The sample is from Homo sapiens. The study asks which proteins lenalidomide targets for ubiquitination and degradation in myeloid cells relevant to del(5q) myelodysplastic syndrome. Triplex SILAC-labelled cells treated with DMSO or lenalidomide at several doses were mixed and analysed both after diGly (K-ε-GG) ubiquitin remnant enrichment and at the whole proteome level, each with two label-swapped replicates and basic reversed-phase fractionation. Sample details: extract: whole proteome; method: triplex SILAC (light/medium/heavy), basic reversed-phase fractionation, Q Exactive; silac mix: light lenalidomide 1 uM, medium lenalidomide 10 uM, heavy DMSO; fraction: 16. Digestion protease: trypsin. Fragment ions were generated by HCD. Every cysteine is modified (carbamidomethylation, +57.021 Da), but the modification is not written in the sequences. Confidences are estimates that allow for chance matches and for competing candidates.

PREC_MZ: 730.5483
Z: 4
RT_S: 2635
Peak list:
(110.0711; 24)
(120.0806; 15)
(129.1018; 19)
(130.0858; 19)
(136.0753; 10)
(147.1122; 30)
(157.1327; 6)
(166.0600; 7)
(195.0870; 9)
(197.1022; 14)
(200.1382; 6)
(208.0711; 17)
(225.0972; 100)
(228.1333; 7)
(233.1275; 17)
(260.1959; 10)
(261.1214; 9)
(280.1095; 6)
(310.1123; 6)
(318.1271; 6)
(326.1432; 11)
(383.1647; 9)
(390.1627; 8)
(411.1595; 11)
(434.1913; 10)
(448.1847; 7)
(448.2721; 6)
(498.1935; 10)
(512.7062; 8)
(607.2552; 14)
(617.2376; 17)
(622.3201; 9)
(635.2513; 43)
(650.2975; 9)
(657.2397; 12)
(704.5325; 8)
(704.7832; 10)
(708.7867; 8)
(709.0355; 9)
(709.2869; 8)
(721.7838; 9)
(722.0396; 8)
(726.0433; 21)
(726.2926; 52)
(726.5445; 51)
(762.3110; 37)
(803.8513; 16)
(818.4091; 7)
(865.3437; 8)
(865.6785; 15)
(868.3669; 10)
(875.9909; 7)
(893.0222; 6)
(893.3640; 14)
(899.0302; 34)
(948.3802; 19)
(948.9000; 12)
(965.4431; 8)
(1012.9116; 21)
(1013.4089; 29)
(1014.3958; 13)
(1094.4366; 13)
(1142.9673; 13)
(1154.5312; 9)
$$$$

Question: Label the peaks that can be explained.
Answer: 110.0711 is imm(H), 120.0806 is imm(F), 129.1018 is y1-H2O, 130.0858 is y1-NH3, 136.0753 is imm(Y), 147.1122 is y1, 197.1022 is a2, 225.0972 is b2, 233.1275 is internal PY-CO, 260.1959 is y2, 261.1214 is internal PY, 310.1123 is internal GDH, 318.1271 is b6++, 326.1432 is b3, 383.1647 is b4, 390.1627 is internal PYE, 411.1595 is internal HTGD, 448.1847 is b8++, 448.2721 is y4, 498.1935 is b5, 512.7062 is b9++, 607.2552 is a6, 617.2376 is b6-H2O, 635.2513 is b6, 650.2975 is y11++, 657.2397 is b11++, 708.7867 is y23++++, 709.0355 is y23++++ isotope, 709.2869 is y23++++ 2nd isotope, 726.0433 is p-H2O++++, 726.2926 is p-NH3++++, 726.5445 is p-NH3++++ isotope, 762.3110 is y18+++, 803.8513 is y13++, 865.3437 is y21+++, 865.6785 is y21+++ isotope, 868.3669 is y14++, 899.0302 is y22+++, 948.3802 is y15++, 1012.9116 is y16++, 1013.4089 is y16++ isotope, 1094.4366 is y17++, 1142.9673 is y18++

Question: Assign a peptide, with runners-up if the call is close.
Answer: SHTGDHPYECEFCGSCFRDESTLK [99%]